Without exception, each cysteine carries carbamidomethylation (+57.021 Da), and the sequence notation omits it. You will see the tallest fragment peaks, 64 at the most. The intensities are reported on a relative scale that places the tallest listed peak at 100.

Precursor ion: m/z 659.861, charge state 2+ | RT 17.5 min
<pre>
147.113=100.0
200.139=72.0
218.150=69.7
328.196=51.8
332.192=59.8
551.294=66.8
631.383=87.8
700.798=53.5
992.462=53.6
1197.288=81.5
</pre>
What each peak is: y1 = 147.113, b2 = 200.139, y2 = 218.150, b3 = 328.196, y3 = 332.192, b10++ = 551.294, y6 = 631.383
Best candidate: AKQM(+15.99)NVSVINAK
How sure: high, 99%
Not ruled out: none found
Mods: oxidation on M4 | Molecular formula: C55H99N17O18S | Matched intensity: 73% | Bonds covered: 6 of 11 | Order not fixed by the main ion series: A1-K2, M4-V6, S7-I9

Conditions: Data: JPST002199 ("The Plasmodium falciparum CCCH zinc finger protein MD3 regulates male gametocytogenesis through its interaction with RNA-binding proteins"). Recorded for this sample: organism: Plasmodium falciparum. Proteolytic enzyme: trypsin. Method used for fragmentation: HCD.